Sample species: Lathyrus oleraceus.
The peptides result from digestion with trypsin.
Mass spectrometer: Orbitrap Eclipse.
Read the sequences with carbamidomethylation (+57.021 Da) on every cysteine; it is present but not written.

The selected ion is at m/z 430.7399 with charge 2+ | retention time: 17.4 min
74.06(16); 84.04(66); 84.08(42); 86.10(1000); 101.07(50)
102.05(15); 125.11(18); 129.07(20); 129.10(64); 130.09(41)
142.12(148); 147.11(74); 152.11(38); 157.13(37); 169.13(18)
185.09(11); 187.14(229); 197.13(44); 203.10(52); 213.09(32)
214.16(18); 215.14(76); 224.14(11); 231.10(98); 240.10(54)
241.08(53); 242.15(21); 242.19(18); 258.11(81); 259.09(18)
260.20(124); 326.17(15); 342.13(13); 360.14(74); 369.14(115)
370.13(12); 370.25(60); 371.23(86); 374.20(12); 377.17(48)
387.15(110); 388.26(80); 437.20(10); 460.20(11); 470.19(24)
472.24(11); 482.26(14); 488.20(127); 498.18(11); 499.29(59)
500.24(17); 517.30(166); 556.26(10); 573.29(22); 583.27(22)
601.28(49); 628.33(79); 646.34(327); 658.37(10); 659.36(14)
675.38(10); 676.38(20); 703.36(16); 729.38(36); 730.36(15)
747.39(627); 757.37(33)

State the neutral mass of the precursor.
The value is 859.465 Da, the product of (m/z − 1.00728) and 2.

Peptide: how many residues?
The peptide is 7 residues long.

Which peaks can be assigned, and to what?
Imm-T 74.06 | Imm-E-H2O 84.04 | Imm-K-NH3 84.08 | Imm-L/I 86.10 | Imm-Q 101.07 | Imm-E 102.05 | y1-H2O 129.10 | y1-NH3 130.09 | y1 147.11 | a2 187.14 | b2-H2O 197.13 | TE-CO internal 203.10 | TE-H2O internal 213.09 | QL-CO internal 214.16 | b2 215.14 | TE internal 231.10 | EQ-H2O internal 240.10 | EE-H2O internal 241.08 | QL internal 242.15 | y2-H2O 242.19 | EQ internal 258.11 | EE internal 259.09 | y2 260.20 | b3-H2O 326.17 | TEE-H2O internal 342.13 | TEE internal 360.14 | EEQ-H2O internal 369.14 | y3-H2O 370.25 | y3-NH3 371.23 | y6++ 374.20 | EEQ internal 387.15 | y3 388.26 | TEEQ internal 488.20 | y4-H2O 499.29 | EEQL internal 500.24 | y4 517.30 | a5 573.29 | b5-H2O 583.27 | b5 601.28 | y5-H2O 628.33 | y5 646.34 | y6-H2O 729.38 | y6-NH3 730.36 | y6 747.39

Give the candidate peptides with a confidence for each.
ITEEQLK - near certain

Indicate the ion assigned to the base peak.
m/z 86.10 is due to Imm-L/I, that is, the immonium ion of leucine or isoleucine.

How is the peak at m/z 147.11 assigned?
m/z 147.11 is y1: the last residue (K), charge 1+.

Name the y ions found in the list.
y1, y2, y3, y4, y5 and y6.